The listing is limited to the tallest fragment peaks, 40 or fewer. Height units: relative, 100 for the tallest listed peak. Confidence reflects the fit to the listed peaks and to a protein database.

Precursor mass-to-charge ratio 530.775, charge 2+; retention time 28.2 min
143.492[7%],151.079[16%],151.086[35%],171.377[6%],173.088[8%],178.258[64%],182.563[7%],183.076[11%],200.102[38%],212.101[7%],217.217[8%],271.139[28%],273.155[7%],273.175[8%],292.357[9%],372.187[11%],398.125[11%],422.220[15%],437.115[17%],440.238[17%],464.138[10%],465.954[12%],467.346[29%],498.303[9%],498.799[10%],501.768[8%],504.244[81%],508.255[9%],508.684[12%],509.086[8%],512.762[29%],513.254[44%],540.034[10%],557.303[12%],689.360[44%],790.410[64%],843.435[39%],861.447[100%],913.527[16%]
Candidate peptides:
1. AQATGKPPQY (99%)
PTMs: none
Calculated monoisotopic mass: 1059.5349 Da
Bonds covered: 5 of 9
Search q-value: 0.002
Protein match: Macrophage migration inhibitory factor (MIF, P14174)
Location: 28-37
Neutral mass: 1059.535 Da
Identified fragments: 183.076 (b2-NH3) | 200.102 (b2) | 271.139 (b3) | 372.187 (b4) | 422.220 (y8-H2O++) | 440.238 (b9++) | 504.244 (y4) | 557.303 (b6) | 689.360 (y6) | 790.410 (y7) | 843.435 (y8-H2O) | 861.447 (y8)

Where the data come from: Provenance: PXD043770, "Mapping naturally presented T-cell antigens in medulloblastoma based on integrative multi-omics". Organism: Homo sapiens. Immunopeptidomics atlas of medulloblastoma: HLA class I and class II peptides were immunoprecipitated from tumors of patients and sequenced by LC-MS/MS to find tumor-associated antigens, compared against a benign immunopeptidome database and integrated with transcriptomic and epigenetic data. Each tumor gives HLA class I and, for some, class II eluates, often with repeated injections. Sample conditions: material: brain tumor tissue; clinical group: medulloblastoma; extract: HLA class I immunoprecipitation (W6/32). Note that the peptides were measured with no protease digestion. These are CID spectra acquired on Orbitrap Fusion Lumos.